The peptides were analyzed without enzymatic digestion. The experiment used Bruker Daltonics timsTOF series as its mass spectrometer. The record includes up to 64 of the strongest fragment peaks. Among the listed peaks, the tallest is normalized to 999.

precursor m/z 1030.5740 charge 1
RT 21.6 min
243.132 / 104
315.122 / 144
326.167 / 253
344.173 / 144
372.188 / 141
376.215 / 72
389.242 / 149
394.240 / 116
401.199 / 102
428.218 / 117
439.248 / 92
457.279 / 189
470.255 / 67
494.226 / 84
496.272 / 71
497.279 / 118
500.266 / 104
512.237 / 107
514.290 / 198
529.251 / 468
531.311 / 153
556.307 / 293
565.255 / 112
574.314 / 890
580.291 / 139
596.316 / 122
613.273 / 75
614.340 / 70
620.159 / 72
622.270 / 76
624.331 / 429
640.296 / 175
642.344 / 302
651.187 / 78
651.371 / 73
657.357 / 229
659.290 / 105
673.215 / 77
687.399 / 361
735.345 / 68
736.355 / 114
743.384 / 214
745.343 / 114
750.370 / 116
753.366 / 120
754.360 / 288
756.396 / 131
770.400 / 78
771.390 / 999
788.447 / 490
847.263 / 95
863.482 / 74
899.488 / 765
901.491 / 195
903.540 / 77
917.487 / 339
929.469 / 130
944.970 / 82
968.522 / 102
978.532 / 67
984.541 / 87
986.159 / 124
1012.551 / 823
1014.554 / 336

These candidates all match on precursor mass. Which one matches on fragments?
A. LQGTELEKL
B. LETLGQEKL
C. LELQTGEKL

LETLGQEKL, labeled B. Matched fragment ions of the b and y series: 6 for A, 12 for B and 7 for C.

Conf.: 0.99
Identified fragments: [(389.24, "y3"), (574.31, "y5"), (687.40, "y6"), (788.45, "y7"), (917.49, "y8"), (243.13, "b2"), (344.17, "b3"), (457.28, "b4"), (514.29, "b5"), (642.34, "b6"), (771.39, "b7"), (899.49, "b8"), (500.27, "y4-17"), (556.31, "y5-18"), (439.25, "b4-18"), (496.27, "b5-18"), (624.33, "b6-18"), (753.37, "b7-18"), (754.36, "b7-17"), (614.34, "a6"), (743.38, "a7"), (1012.55, "prec-18"), (401.20, "internal ETLG"), (428.22, "internal LGQE")]